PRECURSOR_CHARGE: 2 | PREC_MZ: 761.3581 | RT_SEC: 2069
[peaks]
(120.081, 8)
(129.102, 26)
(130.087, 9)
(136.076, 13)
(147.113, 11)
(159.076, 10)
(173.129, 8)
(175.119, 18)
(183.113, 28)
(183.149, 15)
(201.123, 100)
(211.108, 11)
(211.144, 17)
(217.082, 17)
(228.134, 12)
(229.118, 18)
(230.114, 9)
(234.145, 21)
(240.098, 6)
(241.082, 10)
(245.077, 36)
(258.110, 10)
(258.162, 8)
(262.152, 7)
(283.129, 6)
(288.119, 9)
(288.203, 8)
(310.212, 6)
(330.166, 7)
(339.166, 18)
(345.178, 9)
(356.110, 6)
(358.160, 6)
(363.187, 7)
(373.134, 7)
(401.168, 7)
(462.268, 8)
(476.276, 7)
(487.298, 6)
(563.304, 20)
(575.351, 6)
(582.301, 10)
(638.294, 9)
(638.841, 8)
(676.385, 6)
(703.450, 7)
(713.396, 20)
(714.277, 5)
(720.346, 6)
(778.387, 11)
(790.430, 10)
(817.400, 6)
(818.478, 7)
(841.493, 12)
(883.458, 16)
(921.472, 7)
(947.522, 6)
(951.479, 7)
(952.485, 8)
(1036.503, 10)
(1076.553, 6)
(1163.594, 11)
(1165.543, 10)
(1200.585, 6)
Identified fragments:
- y1-H2O, 129.10
- y1-NH3, 130.09
- y1, 147.11
- a2, 201.12
- b2-H2O, 211.11
- b2, 229.12
- y2, 234.15
- internal SLE, 330.17
- b3-H2O, 339.17
- y3-H2O, 345.18
- y3, 363.19
- internal QED, 373.13
- y4, 476.28
- y5, 563.30
- y11-H2O++, 638.29
- y6, 676.39
- b6-H2O, 714.28
- y7, 790.43
- y8, 921.47
- y9, 1036.50
- y10, 1165.54
First choice: EVQEDMNLSLESK
Certainty: 99%
Molecular formula: C62H104N16O26S
Error: -0.8 ppm
Explained intensity: 42%
Bonds covered: 11 of 12
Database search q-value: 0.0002
Protein: Cytochrome P450 7B1 (Cyp7b1, Q60991)
Residues the ladder does not order: E1-V2

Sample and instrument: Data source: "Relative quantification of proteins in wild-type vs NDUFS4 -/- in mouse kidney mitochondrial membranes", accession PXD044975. The analysed material came from Mus musculus. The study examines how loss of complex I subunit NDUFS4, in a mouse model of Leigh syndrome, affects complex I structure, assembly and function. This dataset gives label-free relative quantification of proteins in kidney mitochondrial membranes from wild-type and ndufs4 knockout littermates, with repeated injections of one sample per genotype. Digestion was done with trypsin. Instrument: Q Exactive HF; fragmentation: HCD.